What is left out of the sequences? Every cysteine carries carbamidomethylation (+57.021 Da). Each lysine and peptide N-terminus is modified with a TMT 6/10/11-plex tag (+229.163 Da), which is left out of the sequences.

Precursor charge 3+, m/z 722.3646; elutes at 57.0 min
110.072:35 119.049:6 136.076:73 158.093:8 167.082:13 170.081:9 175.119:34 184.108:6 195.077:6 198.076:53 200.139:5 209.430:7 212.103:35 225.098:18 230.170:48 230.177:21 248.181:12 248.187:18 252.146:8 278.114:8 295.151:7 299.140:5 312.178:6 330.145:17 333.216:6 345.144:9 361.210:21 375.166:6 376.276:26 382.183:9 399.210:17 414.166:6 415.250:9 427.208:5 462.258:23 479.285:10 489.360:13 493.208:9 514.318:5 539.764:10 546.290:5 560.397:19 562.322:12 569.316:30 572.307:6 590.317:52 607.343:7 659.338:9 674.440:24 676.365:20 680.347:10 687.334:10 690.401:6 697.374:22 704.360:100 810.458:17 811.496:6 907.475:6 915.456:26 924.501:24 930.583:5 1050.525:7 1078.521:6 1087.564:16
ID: MTQNPNYYNLQGISHR [99%]
PTMs: only the fixed ones | Chemical formula: C91[13C]4H146N27[15N]O28S | Calculated mass: 2164.0687 Da | Matched intensity: 66% | Cleavages seen: 13 of 15 | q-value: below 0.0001 | Protein match: U5 small nuclear ribonucleoprotein 200 kDa helicase (SNRNP200, O75643) | Protein positions: 1764-1779 | Taxon: Homo sapiens | Precursor neutral mass: 2164.072 Da
Marked peaks: immonium H 110.072, immonium Y 136.076, y(1)-NH3 158.093, y(1) 175.119, internal NP-CO 184.108, internal NP 212.103, internal SH 225.098, cleaved tag 230.170, internal NY 278.114, y(2)-NH3 295.151, y(2) 312.178, a(1) 333.216, b(1) 361.210, internal PNY 375.166, y(3)-NH3 382.183, y(3) 399.210, b(2) 462.258, a(3) 562.322, y(5) 569.316, b(3)-H2O 572.307, b(3) 590.317, a(4) 676.365, y(6)-NH3 680.347, b(4)-NH3 687.334, y(6) 697.374, b(4) 704.360, y(7) 810.458, y(8)-NH3 907.475, b(6) 915.456, y(8) 924.501, a(7) 1050.525, b(7) 1078.521, y(9) 1087.564

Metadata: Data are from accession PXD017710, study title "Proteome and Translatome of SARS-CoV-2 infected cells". The sample originates from Homo sapiens. The sample: run type: fraction series; material: cells; fraction: 6. Peptides were produced with trypsin as the protease. Fragment spectra were generated by HCD and measured on Q Exactive HF.